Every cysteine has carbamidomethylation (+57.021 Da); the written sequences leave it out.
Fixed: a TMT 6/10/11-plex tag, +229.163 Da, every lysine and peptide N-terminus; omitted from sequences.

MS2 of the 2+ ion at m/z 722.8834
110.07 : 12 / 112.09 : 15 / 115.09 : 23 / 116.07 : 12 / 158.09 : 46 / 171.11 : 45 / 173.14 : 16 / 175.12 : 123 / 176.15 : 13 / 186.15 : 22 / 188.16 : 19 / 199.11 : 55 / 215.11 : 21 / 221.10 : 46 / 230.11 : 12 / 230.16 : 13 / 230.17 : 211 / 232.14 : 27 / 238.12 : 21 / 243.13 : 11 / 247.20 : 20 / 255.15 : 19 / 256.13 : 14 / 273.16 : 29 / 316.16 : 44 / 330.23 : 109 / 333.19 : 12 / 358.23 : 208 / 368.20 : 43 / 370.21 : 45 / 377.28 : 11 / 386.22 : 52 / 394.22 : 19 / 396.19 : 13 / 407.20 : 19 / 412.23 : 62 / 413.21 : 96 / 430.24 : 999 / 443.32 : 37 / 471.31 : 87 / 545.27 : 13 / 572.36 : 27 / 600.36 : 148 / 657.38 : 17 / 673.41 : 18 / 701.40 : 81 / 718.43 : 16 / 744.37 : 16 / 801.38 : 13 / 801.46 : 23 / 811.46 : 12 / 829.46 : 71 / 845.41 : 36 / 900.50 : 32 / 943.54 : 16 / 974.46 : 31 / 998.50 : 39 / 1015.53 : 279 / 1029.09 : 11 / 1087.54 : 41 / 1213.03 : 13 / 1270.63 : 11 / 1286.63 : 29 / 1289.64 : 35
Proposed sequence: QLETQADPTGR, confident
PTMs: only the fixed ones
Monoisotopic mass: 1443.7521 Da
Explained intensity: 84%
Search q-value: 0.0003
Source protein: Myeloid differentiation primary response protein MyD88 (MYD88, Q99836)
Position in protein: 63-73
Taxon: Homo sapiens
Measured neutral mass: 1443.752 Da
Residues whose order the peaks leave open: none
Explained peaks: 175.12 -> y_1 +R, 232.14 -> y_2 +G, 333.19 -> y_3 +T, 430.24 -> y_4 +P, 545.27 -> y_5 +D, 744.37 -> y_7 +QA, 845.41 -> y_8 +T, 974.46 -> y_9 +E, 1087.54 -> y_10 +L, 358.23 -> b_1 +Q, 471.31 -> b_2 +L, 600.36 -> b_3 +E, 701.40 -> b_4 +T, 829.46 -> b_5 +Q, 900.50 -> b_6 +A, 1015.53 -> b_7 +D, 158.09 -> y_1-17, 215.11 -> y_2-17, 316.16 -> y_3-17, 412.23 -> y_4-18, 413.21 -> y_4-17, 811.46 -> b_5-18, 998.50 -> b_7-17, 330.23 -> a_1, 443.32 -> a_2, 572.36 -> a_3, 673.41 -> a_4, 801.46 -> a_5, 171.11 -> PT-28 internal, 199.11 -> PT internal, 230.11 -> TQ internal, 238.12 -> PTG-18 internal, 243.13 -> LE internal, 256.13 -> PTG internal, 112.09 -> R-17 immonium, 230.17 -> cleaved tag

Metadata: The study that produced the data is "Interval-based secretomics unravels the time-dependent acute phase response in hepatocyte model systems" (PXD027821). The sample material stems from Homo sapiens. The sample: material: secretome (cell culture supernatant). Enzyme: trypsin. The instrument in this experiment was Q Exactive.